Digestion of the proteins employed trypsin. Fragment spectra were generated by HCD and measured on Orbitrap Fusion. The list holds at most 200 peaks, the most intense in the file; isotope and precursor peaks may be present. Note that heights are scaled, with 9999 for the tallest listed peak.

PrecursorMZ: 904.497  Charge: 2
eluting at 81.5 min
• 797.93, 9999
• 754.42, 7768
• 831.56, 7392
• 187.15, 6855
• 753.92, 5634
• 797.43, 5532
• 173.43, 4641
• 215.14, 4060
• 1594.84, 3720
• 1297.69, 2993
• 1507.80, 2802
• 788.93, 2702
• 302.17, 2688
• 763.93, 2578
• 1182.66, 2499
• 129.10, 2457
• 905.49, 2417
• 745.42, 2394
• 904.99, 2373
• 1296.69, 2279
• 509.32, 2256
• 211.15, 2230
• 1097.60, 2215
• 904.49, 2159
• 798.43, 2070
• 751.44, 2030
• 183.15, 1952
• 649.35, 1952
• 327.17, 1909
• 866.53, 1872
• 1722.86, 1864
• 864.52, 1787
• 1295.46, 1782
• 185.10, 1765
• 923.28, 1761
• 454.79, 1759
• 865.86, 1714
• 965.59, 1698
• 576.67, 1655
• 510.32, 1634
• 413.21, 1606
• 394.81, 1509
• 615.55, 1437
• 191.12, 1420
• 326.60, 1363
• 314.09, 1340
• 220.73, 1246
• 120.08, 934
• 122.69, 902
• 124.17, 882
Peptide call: TISPLDSETIIESFKK
P(correct): 90%
Backbone bonds with an ion: 7 of 15
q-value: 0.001
Precursor neutral mass: 1806.979 Da
Fragment matches: y4 at 509.32 | y6 at 751.44 | y7 at 864.52 | y8 at 965.59 | y11 at 1296.69 | y13++ at 753.92 | y14++ at 797.43 | b2 at 215.14 | b3 at 302.17 | y1-H2O at 129.10 | y13-NH3++ at 745.42 | y14-NH3++ at 788.93 | a2 at 187.15 | int. SPLD at 413.21 | imm(F) at 120.08 | y13++ iso1 at 754.42 | y14++ iso1 at 797.93 | y14++ iso2 at 798.43 | y11 iso1 at 1297.69